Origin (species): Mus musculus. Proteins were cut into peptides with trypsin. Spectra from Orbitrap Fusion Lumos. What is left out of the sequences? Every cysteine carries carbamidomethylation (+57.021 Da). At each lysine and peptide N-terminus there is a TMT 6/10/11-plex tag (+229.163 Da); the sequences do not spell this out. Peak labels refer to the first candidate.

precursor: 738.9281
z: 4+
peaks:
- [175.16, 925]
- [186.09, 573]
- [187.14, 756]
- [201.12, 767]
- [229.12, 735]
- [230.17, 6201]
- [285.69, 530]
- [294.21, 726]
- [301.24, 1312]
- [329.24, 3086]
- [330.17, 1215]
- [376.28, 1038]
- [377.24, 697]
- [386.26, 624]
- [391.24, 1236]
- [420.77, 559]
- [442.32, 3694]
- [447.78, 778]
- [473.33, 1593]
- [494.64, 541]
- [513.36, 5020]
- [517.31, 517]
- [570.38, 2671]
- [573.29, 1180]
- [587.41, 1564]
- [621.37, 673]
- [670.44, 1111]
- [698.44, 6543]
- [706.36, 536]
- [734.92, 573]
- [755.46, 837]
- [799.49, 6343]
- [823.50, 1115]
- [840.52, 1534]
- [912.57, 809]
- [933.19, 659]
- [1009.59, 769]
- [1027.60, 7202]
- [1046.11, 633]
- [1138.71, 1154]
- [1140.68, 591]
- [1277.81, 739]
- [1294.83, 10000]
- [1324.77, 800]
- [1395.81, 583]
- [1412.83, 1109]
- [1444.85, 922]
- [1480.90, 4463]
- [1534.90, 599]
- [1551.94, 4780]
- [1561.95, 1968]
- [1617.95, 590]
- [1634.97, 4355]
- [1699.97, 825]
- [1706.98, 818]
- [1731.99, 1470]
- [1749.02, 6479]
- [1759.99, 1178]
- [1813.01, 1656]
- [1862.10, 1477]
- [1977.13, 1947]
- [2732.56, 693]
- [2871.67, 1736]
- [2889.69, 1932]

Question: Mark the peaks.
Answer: 376.28 y1 +K; 473.33 y2 +P; 840.52 y5 +PNR; 420.77 y5++; 1294.83 y7 +PK; 1480.90 y9 +GE; 1551.94 y10 +A; 1813.01 y12 +NM(+15.99); 329.24 b1 +V; 442.32 b2 +L; 513.36 b3 +A; 570.38 b4 +G; 698.44 b5 +Q; 799.49 b6 +T; 912.57 b7 +L; 1027.60 b8 +D; 1140.68 b9 +I; 823.50 y5-NH3; 1277.81 y7-NH3; 1534.90 y10-NH3; 1634.97 y11-CH4SO; 1749.02 y12-CH4SO; 1862.10 y13-CH4SO; 1977.13 y14-CH4SO; 1009.59 b8-H2O; 301.24 a1; 670.44 a5; 186.09 internal-GQ; 201.12 internal-LD-CO; 229.12 internal-LD; 330.17 internal-TLD; 230.17 tag ion

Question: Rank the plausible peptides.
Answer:
* VLAGQTLDINM(+15.99)AGEPKPNRPK: 0.99